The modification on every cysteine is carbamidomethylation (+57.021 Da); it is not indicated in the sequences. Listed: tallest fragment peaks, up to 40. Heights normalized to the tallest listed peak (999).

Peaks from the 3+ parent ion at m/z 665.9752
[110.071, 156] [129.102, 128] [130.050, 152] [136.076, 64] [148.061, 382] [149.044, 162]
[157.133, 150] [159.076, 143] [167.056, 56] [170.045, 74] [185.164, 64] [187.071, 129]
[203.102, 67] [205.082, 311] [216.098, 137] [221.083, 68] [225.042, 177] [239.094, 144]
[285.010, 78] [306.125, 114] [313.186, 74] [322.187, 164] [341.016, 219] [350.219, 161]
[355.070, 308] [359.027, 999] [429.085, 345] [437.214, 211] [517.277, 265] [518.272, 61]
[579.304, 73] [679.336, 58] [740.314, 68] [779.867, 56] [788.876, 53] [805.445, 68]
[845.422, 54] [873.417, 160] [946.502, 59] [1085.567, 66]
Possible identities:
- VLHEAEGHIVTCETNTGE (probable, 90%)
Chemical formula: C82H130N24O32S | Monoisotopic mass: 1994.9004 Da | Mass error: +1.7 ppm | Share of listed intensity explained: 34% | Species: Homo sapiens | Precursor neutral mass: 1994.904 Da | Specificity: one end was not made by the enzyme
Ions assigned: 148.061: y1 +E | 205.082: y2 +G | 306.125: y3 +T | 350.219: b3 +VLH | 679.336: b6 +EAE | 873.417: b8 +GH | 437.214: b8++ | 1085.567: b10 +IV | 788.876: b14++ | 130.050: y1-H2O | 187.071: y2-H2O | 779.867: b14-H2O++ | 185.164: a2 | 845.422: a8 | 110.071: immonium H

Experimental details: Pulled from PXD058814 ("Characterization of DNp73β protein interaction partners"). Species sampled: Homo sapiens. Co-IP eluted from Sepharose beads in SDS/DTT; reduction, alkylation, SP3 bead clean-up and overnight trypsin digestion; peptides separated on Ultimate 3000 nanoLC and analysed by data-dependent acquisition on Q Exactive instruments. Sample conditions: strain: Saos-2; material: cells; genotype: adenoviral overexpression of DNp73beta; extract: co-immunoprecipitate. Protease: trypsin. Note that the data were acquired on Q Exactive HF with HCD fragmentation.